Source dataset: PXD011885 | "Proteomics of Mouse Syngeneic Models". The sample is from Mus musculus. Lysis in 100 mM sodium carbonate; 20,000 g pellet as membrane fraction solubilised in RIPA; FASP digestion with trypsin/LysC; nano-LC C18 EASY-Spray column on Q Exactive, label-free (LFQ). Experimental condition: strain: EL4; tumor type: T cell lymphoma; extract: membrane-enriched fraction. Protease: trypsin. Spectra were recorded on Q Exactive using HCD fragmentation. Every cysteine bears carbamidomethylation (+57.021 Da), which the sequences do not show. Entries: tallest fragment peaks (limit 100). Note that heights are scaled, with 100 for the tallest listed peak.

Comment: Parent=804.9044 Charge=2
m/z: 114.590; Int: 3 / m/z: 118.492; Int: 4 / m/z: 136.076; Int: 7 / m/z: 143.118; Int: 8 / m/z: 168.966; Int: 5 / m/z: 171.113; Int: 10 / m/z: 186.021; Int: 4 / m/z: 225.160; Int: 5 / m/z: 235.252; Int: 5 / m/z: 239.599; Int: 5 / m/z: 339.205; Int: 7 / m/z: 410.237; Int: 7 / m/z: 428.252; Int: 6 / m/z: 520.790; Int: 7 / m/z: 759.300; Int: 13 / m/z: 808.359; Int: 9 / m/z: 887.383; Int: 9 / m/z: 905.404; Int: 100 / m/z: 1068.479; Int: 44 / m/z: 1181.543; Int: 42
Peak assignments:
mz,ion
136.076,immonium Y
143.118,a2
171.113,b2
410.237,b5-H2O
428.252,b5
808.359,y7
887.383,y8-H2O
905.404,y8
1068.479,y9
1181.543,y10
Matches:
#1 GLASVLYPGCDTLDK - 0.90
Error: +4.8 ppm; Intensity explained: 81%; Bonds covered: 5 of 14; Peptide ends: one end was not made by the enzyme; Residues whose order the peaks leave open: G1-L2, A3-V5, G9-K15